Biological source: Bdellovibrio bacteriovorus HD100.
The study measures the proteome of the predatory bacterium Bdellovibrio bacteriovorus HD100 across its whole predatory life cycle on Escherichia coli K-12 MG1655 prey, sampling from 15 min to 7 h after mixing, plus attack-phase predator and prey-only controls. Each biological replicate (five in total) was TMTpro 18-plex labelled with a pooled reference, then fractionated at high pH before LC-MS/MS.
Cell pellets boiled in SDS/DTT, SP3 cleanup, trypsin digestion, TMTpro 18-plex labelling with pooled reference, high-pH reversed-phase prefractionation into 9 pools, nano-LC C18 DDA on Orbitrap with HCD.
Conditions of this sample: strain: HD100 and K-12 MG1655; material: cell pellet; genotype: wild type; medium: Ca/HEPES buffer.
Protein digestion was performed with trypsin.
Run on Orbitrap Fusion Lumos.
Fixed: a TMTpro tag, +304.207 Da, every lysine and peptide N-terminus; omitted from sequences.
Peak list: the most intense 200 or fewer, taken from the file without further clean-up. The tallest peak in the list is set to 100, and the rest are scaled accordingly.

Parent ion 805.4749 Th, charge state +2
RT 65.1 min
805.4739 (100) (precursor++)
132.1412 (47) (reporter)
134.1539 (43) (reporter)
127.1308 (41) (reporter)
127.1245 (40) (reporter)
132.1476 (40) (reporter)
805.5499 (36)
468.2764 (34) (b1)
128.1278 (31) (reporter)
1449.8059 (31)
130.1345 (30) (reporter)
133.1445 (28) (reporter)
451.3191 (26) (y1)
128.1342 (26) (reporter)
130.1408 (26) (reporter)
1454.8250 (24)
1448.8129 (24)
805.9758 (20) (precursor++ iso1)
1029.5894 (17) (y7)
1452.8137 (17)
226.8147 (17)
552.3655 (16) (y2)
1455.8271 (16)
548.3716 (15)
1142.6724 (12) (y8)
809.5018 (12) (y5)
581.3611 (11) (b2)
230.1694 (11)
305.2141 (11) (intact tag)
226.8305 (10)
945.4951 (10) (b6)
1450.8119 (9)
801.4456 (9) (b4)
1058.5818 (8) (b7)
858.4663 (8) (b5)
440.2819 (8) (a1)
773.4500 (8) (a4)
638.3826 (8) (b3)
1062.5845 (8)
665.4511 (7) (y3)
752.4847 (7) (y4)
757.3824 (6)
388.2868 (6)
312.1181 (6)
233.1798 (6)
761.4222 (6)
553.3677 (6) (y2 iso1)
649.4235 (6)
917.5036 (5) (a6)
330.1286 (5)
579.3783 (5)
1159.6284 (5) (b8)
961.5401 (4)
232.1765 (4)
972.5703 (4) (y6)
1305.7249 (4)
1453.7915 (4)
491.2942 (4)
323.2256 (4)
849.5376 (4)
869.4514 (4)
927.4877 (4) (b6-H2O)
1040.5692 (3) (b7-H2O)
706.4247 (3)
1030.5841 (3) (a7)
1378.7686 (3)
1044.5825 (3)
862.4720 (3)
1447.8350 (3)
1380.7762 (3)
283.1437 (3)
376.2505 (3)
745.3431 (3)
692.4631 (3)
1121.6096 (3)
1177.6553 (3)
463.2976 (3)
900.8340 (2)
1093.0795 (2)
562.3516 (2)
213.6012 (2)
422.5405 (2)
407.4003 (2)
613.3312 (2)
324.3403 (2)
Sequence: YIGYGSITK
Confidence: 0.99
Mods: only the fixed ones
Chemical formula: C63[13C]14H122N12[15N]4O20
Matched intensity: 67%
Backbone bonds with an ion: 8 of 8
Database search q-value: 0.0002
Taxon: Bdellovibrio bacteriovorus
Precursor neutral mass: 1608.935 Da
Order taken from the database: none
Probably co-isolated: WNGVTVTPK, charge 2, m/z 805.48; its peaks: y2 = 548.37, y3 = 649.42, b4 = 761.42, y5 = 849.54, b5 = 862.47, b6 = 961.54, b7 = 1062.58